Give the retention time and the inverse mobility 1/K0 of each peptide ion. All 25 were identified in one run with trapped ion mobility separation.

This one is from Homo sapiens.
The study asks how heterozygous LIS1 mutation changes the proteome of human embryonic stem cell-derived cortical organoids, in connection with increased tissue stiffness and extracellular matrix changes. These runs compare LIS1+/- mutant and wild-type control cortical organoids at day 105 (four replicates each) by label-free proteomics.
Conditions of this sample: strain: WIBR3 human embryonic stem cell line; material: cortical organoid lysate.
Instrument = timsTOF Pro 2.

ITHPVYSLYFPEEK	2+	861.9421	51.3	1.041
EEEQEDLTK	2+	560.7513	9.5	0.843
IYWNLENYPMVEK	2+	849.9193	64.6	1.067
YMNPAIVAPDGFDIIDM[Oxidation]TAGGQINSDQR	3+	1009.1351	78.5	0.991
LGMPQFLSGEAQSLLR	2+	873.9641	79.4	1.044
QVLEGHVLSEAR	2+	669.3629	25.4	0.967
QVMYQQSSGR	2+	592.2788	9.3	0.849
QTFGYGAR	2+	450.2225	15.2	0.767
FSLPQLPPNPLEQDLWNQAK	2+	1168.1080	89.5	1.202
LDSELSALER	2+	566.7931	41.1	0.849
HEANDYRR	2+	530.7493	2.2	0.809
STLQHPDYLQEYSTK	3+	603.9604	35.1	0.800
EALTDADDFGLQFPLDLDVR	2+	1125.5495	92.8	1.191
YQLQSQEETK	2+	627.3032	12.6	0.898
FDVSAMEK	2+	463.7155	32.7	0.767
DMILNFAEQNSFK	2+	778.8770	66.2	1.012
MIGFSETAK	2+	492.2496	29.5	0.813
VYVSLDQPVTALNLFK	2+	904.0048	81.9	1.079
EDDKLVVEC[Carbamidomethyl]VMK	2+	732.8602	40.8	0.971
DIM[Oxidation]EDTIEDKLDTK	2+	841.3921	38.9	1.037
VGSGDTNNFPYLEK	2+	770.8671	43.7	0.982
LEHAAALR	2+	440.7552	7.6	0.781
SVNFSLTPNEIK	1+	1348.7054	50.7	1.541
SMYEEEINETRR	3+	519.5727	23.3	0.775
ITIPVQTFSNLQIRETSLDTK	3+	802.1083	65.6	0.986